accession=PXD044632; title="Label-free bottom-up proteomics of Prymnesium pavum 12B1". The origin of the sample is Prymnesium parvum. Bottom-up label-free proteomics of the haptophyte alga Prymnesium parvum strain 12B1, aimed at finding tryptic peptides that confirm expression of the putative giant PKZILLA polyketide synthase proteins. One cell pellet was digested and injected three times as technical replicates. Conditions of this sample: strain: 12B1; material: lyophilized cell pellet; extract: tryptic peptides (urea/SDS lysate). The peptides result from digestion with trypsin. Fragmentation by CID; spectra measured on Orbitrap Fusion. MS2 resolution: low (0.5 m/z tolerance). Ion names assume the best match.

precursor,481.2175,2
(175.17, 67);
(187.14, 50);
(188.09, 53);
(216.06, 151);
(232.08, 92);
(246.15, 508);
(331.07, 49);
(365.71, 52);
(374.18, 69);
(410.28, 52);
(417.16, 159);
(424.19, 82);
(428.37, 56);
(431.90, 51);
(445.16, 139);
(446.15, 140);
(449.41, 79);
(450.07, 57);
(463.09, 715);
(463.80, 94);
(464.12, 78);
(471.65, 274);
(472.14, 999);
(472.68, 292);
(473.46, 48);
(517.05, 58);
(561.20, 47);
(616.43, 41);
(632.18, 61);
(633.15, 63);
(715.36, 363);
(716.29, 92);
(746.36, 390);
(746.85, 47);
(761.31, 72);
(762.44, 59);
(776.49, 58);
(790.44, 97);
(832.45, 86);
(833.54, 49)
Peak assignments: 175.17 = y1 | 232.08 = y2 | 331.07 = y3 | 446.15 = y4 | 632.18 = y6 | 746.36 = y7 | 424.19 = y8²⁺ | 216.06 = b2 | 445.16 = b4 | 188.09 = a2 | 417.16 = a4 | 472.14 = precursor-H2O²⁺
Candidates, best first:
- NTNDADVGR (confidence 0.99)
Modified residues: none
Formula: C36H60N14O17
Calculated monoisotopic mass: 960.4261 Da
Precursor mass error: -5.9 ppm
Cleavages seen: 8 of 8
Protein: Tyrosine--tRNA ligase (AB1Y20_001405, A0AB34K7N4)
Location: 321-329
Taxon: Prymnesium parvum